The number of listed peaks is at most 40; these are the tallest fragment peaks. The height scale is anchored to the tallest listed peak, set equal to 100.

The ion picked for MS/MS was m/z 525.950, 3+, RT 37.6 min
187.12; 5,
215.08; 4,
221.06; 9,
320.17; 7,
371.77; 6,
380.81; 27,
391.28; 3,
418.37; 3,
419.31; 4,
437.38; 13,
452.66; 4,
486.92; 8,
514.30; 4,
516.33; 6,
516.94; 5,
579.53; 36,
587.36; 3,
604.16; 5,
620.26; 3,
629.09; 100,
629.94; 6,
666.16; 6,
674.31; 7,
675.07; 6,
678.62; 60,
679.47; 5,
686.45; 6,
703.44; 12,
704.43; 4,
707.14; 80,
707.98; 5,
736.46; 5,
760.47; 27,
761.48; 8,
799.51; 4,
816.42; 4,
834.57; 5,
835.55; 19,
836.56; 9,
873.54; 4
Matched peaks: 760.47 -> y(7); 380.81 -> y(7)^2; 873.54 -> y(8); 437.38 -> y(8)^2; 486.92 -> y(9)^2; 579.53 -> y(11)^2; 629.09 -> y(12)^2; 678.62 -> y(13)^2; 707.14 -> y(14)^2; 221.06 -> b(2); 320.17 -> b(3); 419.31 -> b(4); 703.44 -> b(7); 816.42 -> b(8); 516.33 -> b(5)-NH3; 587.36 -> b(6)-NH3; 704.43 -> b(7) iso1; 761.48 -> y(7) iso1
Peptide matches:
* YGVVNAVLPSGEKDK, very strong
Modified residues: none
Elemental formula: C70H114N18O23
Intensity explained: 77%
Bonds covered: 7 of 14
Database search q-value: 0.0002

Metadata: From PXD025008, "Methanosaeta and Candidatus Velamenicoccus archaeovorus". The sample: run type: fraction series; organism: Methanosaeta and Candidatus Velamenicoccus archaeovorus (enrichment culture); material: cells; medium: methanogenic medium with limonene as carbon source; extract: 10 000 S pellet (10kS cells); fraction: gel slice 01. Proteolysis: trypsin. The measurements used LTQ Orbitrap Velos as the mass spectrometer and CID for fragmentation. The fragment scans are low resolution (about ±0.5 m/z).